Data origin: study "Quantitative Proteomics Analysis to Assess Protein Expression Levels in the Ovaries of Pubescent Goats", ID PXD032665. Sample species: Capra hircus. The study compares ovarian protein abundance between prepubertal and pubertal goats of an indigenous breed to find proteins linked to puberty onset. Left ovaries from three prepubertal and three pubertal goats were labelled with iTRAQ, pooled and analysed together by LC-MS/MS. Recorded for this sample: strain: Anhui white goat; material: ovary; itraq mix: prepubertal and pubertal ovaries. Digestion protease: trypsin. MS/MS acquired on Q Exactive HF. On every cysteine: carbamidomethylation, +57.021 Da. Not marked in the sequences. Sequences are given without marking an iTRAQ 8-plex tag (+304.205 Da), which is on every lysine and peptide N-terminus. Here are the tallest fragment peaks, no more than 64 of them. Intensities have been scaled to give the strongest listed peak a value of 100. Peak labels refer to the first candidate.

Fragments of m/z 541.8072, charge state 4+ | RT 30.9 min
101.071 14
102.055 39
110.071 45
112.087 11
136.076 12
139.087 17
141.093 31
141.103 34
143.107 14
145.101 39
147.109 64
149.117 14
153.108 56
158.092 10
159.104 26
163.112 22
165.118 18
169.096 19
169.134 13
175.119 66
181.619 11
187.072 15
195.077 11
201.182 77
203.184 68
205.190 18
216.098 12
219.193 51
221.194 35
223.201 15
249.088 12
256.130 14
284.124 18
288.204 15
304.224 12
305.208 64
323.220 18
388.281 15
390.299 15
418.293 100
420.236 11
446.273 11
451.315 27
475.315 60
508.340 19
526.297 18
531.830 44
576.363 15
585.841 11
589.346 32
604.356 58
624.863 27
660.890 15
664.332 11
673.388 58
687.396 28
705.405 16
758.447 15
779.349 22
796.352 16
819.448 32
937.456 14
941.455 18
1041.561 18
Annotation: b1+ (418.293), y1+ (175.119), b2+ (475.315), b3+ (604.356), y10++ (673.388), y7++ (531.830), imm(E) (102.055), b5+ (819.448), y8++ (589.346), b4-H2O+ (687.396), y9++ (624.863), PAD internal (284.124), y5-NH3+ (526.297), b4+ (705.405), a1+ (390.299), a3+ (576.363), y2+ (288.204), PGT internal (256.130), y4+ (446.273), imm(R-NH3) (112.087), y1-NH3+ (158.092)
ID: LGETNPADSKPGTIR
Assignment confidence: 0.99
Mods: only the fixed ones | Theoretical neutral mass: 2163.2109 Da | Termini: one end was not made by the enzyme